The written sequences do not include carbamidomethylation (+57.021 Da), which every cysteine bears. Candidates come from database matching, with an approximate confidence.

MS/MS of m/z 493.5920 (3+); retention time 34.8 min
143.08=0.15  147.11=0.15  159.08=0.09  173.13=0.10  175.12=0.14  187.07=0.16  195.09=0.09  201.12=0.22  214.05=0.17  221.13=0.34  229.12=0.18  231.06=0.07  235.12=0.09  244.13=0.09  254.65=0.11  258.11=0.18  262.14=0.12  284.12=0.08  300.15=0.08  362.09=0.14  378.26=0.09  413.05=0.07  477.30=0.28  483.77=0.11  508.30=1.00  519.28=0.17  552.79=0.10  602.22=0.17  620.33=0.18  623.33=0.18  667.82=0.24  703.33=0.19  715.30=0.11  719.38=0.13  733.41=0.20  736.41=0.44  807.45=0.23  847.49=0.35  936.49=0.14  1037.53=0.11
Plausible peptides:
1. IDAAATEALDPHVR [99%]
Elemental formula: C63H103N19O22; Intensity explained: 54%; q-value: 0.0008; Precursor neutral mass: 1477.754 Da; Residues the ladder does not order: I1-D2, P11-V13
Peaks accounted for: [(143.08, "internal AA"), (159.08, "internal DA-CO"), (175.12, "y1+"), (187.07, "internal DA"), (201.12, "a2+"), (229.12, "b2+"), (235.12, "internal PH"), (244.13, "internal AAT"), (254.65, "y4++"), (258.11, "internal DAA"), (300.15, "b3+"), (508.30, "y4+"), (519.28, "y9++"), (623.33, "y5+"), (719.38, "y6-NH3+"), (736.41, "y6+"), (807.45, "y7+"), (936.49, "y8+"), (1037.53, "y9+")]

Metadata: The material is from Arabidopsis thaliana. The protein sample was treated with trypsin for digestion.